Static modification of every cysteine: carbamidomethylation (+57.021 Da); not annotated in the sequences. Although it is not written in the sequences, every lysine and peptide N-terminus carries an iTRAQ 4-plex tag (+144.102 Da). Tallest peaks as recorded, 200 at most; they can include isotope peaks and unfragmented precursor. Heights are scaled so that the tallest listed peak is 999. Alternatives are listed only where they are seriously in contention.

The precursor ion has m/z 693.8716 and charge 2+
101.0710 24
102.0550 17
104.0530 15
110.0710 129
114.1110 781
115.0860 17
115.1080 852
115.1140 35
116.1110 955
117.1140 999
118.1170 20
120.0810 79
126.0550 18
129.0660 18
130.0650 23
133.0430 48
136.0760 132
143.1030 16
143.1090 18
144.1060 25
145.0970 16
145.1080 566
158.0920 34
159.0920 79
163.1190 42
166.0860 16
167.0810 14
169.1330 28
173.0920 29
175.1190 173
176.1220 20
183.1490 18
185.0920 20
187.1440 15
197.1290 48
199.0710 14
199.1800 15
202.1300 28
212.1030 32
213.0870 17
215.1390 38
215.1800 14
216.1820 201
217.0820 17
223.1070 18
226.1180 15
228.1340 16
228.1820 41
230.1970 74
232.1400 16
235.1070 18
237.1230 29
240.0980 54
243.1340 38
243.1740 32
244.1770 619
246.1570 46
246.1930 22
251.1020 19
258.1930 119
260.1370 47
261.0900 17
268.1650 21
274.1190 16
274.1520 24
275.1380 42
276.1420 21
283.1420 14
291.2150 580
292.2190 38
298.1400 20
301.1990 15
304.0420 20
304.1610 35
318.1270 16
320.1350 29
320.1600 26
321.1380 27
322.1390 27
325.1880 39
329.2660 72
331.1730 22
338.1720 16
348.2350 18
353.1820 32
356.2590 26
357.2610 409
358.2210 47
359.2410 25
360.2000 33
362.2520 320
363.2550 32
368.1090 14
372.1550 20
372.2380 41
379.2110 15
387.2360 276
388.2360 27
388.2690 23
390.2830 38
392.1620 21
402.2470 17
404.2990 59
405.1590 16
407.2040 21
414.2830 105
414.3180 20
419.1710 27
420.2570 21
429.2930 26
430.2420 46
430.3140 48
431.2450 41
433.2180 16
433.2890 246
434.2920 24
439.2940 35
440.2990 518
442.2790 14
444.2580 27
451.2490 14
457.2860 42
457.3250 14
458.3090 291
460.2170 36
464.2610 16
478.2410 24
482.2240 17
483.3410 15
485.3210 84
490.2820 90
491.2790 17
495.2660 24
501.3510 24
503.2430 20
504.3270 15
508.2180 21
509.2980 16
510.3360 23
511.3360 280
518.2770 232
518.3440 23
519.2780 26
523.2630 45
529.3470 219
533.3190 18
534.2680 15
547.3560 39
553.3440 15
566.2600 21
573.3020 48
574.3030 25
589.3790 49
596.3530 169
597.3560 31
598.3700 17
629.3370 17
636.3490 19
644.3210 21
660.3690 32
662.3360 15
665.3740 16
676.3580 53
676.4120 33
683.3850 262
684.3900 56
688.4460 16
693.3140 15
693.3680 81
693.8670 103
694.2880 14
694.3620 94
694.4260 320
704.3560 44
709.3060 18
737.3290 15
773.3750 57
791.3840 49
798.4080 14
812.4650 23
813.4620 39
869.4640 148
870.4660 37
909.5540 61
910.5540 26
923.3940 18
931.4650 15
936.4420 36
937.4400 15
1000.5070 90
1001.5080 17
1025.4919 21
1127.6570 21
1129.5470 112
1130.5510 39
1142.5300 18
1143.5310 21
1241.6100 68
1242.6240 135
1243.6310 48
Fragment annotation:
117.1140  reporter ion
116.1110  reporter ion
115.1080  reporter ion
114.1110  reporter ion
291.2150  y1
145.1080  whole tag
362.2520  y2
387.2360  b2
683.3850  y5
433.2890  y3
518.2770  b3
596.3530  y4
869.4640  y6
136.0760  imm. Y
258.1930  b1
1129.5470  y8
693.8670  precursor 2+
1000.5070  y7
490.2820  a3
159.0920  imm. W
230.1970  a1
773.3750  b5-H2O
684.3900  y5 M+1
676.3580  a4
791.3840  b5
704.3560  b4
1130.5510  y8 M+1
292.2190  y1 M+1
870.4660  y6 M+1
936.4420  b6-H2O
115.1140  reporter ion
363.2550  y2 M+1
597.3560  y4 M+1
388.2360  b2 M+1
322.1390  int SYA
519.2780  b3 M+1
359.2410  a2
434.2920  y3 M+1
1025.4919  b7
508.2180  int WSYA
118.1170  reporter ion M+1
102.0550  imm. E
1001.5080  y7 M+1
665.3740  y5-H2O
405.1590  int MWS
104.0530  imm. M
937.4400  b6-H2O M+1
First choice: IEMWSYAAK
How sure: 0.99
Other contenders: n/a
Modifications: only the fixed ones
Chemical formula: C59[13C]6H99N13[15N]2O16S
Theoretical neutral mass: 1385.7257 Da
Explained intensity: 52%
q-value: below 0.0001
Species: Mus musculus
Measured neutral mass: 1385.729 Da
Order taken from the database: none

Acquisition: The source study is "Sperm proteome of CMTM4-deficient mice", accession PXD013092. Sample: Mus musculus. Recorded for this sample: material: sperm; itraq mix: Cmtm4 knockout and wild type. The digest was prepared with trypsin. Note that the instrument was Q Exactive.